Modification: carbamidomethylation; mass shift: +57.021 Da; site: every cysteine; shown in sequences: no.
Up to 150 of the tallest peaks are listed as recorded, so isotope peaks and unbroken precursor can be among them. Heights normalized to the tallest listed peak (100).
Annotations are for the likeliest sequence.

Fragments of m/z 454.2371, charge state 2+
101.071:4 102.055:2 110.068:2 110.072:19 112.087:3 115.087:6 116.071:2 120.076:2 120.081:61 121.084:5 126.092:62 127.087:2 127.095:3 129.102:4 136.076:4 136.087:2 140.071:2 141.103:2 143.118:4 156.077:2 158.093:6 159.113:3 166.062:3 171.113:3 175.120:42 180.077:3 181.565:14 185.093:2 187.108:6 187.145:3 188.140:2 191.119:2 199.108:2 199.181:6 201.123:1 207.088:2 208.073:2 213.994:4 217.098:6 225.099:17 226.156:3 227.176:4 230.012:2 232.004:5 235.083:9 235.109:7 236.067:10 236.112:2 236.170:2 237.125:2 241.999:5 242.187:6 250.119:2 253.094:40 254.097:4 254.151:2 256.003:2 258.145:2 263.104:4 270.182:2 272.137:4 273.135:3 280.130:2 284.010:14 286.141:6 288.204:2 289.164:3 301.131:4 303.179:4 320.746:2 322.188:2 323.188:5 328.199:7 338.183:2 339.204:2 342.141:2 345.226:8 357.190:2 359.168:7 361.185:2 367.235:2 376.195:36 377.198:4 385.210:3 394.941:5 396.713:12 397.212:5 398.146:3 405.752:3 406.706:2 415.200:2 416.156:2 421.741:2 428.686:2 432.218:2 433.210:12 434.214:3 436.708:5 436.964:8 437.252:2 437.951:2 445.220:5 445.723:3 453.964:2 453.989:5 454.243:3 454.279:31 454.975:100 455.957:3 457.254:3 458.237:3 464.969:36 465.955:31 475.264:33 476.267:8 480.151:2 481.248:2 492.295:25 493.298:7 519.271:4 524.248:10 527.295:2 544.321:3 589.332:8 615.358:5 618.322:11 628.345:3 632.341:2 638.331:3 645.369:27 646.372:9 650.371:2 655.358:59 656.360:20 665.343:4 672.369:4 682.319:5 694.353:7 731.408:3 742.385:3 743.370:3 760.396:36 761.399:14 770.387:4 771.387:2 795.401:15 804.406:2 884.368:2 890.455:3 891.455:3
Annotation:
m/z 112.087: immonium R-NH3
m/z 120.081: immonium F
m/z 121.084: immonium F 13C
m/z 126.092: immonium K(ac)-NH3
m/z 127.095: immonium K(ac)-NH3 13C
m/z 143.118: immonium K(ac)
m/z 158.093: y1-NH3
m/z 175.120: y1
m/z 235.109: a2
m/z 236.112: a2 13C
m/z 263.104: b2
m/z 272.137: y2-NH3
m/z 289.164: y2
m/z 323.188: y5²⁺
m/z 359.168: y3-NH3
m/z 376.195: y3
m/z 377.198: y3 13C
m/z 385.210: int. DK(+42.01)V
m/z 415.200: b3-H2O
m/z 433.210: b3
m/z 434.214: b3 13C
m/z 457.254: y4-H2O
m/z 458.237: y4-NH3
m/z 475.264: y4
m/z 476.267: y4 13C
m/z 628.345: y5-NH3
m/z 645.369: y5
m/z 646.372: y5 13C
m/z 742.385: y6-H2O
m/z 743.370: y6-NH3
m/z 760.396: y6
m/z 761.399: y6 13C
Proposed sequence: FDK(+42.01)VSNR (99%)
Modifications: acetylation on K3 | Elemental formula: C39H62N12O13 | Theoretical neutral mass: 906.4559 Da | Matched intensity: 34% | Cleavages seen: 6 of 6 | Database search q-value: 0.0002 | Source protein: Dihydrofolate synthetase (FOL3, Q12676) | Residues: 283-289 | Neutral mass: 906.460 Da

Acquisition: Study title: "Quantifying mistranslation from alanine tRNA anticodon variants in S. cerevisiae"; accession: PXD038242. Derived from Saccharomyces cerevisiae. Conditions of this sample: material: cells; medium: medium lacking leucine and uracil. Digest: trypsin. Run on Orbitrap Eclipse, fragmented with HCD.